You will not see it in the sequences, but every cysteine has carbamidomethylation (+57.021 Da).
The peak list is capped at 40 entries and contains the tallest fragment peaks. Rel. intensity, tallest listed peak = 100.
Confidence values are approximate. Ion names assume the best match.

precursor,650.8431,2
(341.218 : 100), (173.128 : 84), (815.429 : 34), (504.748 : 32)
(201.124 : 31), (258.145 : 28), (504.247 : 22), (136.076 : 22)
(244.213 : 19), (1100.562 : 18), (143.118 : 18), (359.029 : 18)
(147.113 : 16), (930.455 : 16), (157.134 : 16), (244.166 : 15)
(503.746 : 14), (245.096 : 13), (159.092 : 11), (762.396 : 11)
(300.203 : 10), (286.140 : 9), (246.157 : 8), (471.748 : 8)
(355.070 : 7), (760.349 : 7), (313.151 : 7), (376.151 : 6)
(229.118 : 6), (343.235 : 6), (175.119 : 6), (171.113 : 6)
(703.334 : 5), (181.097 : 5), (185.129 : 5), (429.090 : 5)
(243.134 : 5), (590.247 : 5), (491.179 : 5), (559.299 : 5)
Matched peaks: 147.113 y1; 244.166 y2; 341.218 y3; 815.429 y7; 930.455 y8; 1100.562 y10; 201.124 b2; 258.145 b3; 173.128 a2; 143.118 LG-CO internal; 171.113 LG internal; 229.118 ID internal; 286.140 GID internal; 376.151 PDY internal; 491.179 DPDY internal; 136.076 Y immonium
Assignment: SLGIDPDYVPPK
Estimated confidence: 0.99
Modifications: none
Formula: C60H93N13O19
Theoretical neutral mass: 1299.6711 Da
Precursor mass error: +0.4 ppm
Matched intensity: 62%
Bonds covered: 7 of 11
Organism: Entamoeba histolytica
Order not fixed by the main ion series: S1-L2, P6-V9

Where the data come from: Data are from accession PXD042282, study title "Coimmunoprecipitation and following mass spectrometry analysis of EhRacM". Species of origin: Entamoeba histolytica HM-1:IMSS. Sample details: strain: HM-1:IMSS; material: trophozoites; genotype: HA-EhRacM overexpression; treatment: DSP crosslinking; medium: BIS medium; extract: anti-HA co-immunoprecipitation eluate. Proteolysis was carried out with trypsin. Instrument for these spectra: Orbitrap Fusion Lumos.